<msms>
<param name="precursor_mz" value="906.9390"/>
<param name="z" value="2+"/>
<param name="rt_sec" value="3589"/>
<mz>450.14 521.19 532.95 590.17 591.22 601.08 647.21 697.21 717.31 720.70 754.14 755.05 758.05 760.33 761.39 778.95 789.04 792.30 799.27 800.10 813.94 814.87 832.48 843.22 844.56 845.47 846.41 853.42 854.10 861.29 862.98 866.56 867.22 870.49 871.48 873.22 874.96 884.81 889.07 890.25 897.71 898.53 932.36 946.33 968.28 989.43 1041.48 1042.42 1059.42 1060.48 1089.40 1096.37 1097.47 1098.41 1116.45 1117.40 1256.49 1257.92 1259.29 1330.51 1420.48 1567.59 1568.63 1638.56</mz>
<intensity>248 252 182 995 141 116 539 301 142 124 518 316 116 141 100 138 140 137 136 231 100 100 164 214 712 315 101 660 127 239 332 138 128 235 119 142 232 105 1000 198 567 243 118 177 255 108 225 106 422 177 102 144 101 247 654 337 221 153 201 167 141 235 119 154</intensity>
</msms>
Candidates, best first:
1. AIAVQAYQTLGC(+57.02)AGM(+31.99)AR [moderate]
Precursor neutral mass: 1811.863 Da
Fragment annotation: 697.21 y6 | 754.14 y7 | 867.22 y8 | 968.28 y9 | 1096.37 y10 | 1259.29 y11 | 1330.51 y12 | 717.31 b7 | 946.33 b9 | 1059.42 b10 | 1116.45 b11 | 1567.59 b15 | 1638.56 b16 | 1041.48 b10-18 | 1098.41 b11-18 | 897.71 parent-18^2 | 755.05 y7 iso1 | 1060.48 b10 iso1 | 1097.47 y10 iso1 | 1117.40 b11 iso1 | 1568.63 b15 iso1

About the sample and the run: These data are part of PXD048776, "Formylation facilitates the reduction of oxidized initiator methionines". Origin (species): Escherichia coli. Experimental condition: method: C18 nanoLC, Orbitrap Fusion Lumos, positive mode, DDA CID. The proteins had been digested by trypsin. Peptide fragmentation: CID. Low-resolution MS/MS; allow 0.5 m/z on fragment masses.